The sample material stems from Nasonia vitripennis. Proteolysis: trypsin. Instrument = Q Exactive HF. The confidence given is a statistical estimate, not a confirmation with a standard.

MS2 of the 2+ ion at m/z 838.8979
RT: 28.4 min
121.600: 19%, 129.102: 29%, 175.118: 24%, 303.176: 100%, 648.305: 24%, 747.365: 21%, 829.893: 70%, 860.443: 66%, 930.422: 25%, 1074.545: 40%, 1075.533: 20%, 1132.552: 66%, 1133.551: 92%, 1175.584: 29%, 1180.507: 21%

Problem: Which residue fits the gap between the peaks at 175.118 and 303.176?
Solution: It works out to 128.058, which fits glutamine (Q) (residue mass 128.059).

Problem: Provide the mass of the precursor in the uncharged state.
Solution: The calculation (m/z − 1.00728) × 2 returns 1675.781 Da.

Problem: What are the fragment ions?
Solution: 175.118 (y1), 303.176 (y2), 648.305 (y5), 747.365 (y6), 860.443 (y7), 1074.545 (y9), 1175.584 (y10), 930.422 (b9), 829.893 (p-H2O²⁺)

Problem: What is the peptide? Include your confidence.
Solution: YGSGHTDVIVTEDQR
Conf.: 99%

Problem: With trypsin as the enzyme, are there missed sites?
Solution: Zero.

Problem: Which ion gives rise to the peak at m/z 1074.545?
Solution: The signal at m/z 1074.545 corresponds to y9, namely the last 9 residues (DVIVTEDQR), charge 1+.